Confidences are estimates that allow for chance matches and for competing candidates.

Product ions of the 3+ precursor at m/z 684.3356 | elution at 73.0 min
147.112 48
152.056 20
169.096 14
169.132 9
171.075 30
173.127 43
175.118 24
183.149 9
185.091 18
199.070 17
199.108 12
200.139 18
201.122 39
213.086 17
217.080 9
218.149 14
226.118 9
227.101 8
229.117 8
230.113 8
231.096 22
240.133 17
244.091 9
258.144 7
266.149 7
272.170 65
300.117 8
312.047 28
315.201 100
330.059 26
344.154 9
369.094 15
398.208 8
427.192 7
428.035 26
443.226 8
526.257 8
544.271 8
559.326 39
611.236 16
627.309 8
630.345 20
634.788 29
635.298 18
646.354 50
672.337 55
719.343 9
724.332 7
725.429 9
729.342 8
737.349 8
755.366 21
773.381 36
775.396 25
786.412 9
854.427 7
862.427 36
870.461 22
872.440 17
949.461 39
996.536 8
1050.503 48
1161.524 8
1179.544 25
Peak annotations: {"147.112": "y(1)", "218.149": "y(2)", "315.201": "y(3)", "559.326": "y(5)", "646.354": "y(6)", "775.396": "y(7)", "862.427": "y(8)", "949.461": "y(9)", "1050.503": "y(10)", "1179.544": "y(11)", "201.122": "b(2)", "258.144": "b(3)", "443.226": "b(5)", "544.271": "b(6)", "773.381": "b(8)", "872.440": "b(9)", "200.139": "y(2)-18", "1161.524": "y(11)-18", "240.133": "b(3)-18", "526.257": "b(6)-18", "627.309": "b(7)-18", "755.366": "b(8)-18", "854.427": "b(9)-18", "173.127": "a(2)", "169.096": "PA internal", "185.091": "SP internal", "199.070": "SE-18 internal", "213.086": "ET-18 internal", "217.080": "SE internal", "229.117": "VE internal", "230.113": "QT internal", "231.096": "ET internal", "344.154": "TGGQ internal"}
Proposed sequence: VTGGQTTQVETSSESPFPAK 99%
Mods: none
Chemical formula: C87H139N23O34
Precursor error: -0.2 ppm
Bond coverage: 15 of 19
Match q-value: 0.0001
Measured neutral mass: 2049.985 Da

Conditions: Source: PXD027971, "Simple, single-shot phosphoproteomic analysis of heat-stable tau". The study's record names Macaca mulatta and Rattus norvegicus. Digestion was done with trypsin. What were the spectra measured on? Q Exactive.